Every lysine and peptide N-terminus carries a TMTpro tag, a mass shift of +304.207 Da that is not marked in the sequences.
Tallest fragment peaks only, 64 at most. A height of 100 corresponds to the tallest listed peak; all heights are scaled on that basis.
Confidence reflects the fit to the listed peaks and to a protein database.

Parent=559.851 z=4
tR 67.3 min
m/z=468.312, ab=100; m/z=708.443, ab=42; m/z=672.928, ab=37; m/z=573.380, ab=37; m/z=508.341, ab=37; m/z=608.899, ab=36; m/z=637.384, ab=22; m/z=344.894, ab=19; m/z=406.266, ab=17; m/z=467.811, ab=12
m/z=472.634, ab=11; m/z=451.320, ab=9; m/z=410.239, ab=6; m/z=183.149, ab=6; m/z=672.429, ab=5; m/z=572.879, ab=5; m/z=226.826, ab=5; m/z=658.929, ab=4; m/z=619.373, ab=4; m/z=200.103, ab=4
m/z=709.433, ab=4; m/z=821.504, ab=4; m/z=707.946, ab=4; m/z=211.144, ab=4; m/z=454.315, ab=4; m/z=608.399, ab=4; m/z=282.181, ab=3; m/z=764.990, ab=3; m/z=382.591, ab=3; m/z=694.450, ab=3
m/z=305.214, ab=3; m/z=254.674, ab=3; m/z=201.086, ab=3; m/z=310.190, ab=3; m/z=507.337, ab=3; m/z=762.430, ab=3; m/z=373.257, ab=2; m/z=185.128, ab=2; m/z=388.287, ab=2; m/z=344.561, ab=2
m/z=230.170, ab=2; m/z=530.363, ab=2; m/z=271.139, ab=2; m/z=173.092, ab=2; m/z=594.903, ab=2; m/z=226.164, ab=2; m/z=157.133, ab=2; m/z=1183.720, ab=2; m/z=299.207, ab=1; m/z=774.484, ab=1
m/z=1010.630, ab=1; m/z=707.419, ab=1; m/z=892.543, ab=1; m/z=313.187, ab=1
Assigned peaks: 451.32 -> y1, 226.16 -> y1(2+), 508.34 -> y2, 254.67 -> y2(2+), 637.38 -> y3, 821.50 -> y5, 892.54 -> y6, 406.27 -> b1, 468.31 -> b3(2+), 573.38 -> b5(2+), 608.90 -> b6(2+), 672.93 -> b7(2+), 708.44 -> b8(2+), 764.99 -> b9(2+), 619.37 -> y3-18, 310.19 -> y3-18(2+), 157.13 -> int IA-28, 173.09 -> int AE-28, 183.15 -> int PI-28, 185.13 -> int IA, 200.10 -> int AQ, 201.09 -> int AE, 211.14 -> int PI, 271.14 -> int AQA, 282.18 -> int PIA, 313.19 -> int IAQ, 410.24 -> int PIAQ, 530.36 -> int PK, 305.21 -> cleaved tag
Assignment: TPKPIAQALAEGK [99%]
Chemical formula: C83[13C]21H177N19[15N]6O27
Theoretical neutral mass: 2235.3772 Da
Explained intensity: 79%
Cleavages seen: 10 of 12
Neutral mass: 2235.375 Da
Residues the ladder does not order: P2-K3, P4-I5

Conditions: Proteins were digested with trypsin. Spectra from Orbitrap Fusion Lumos.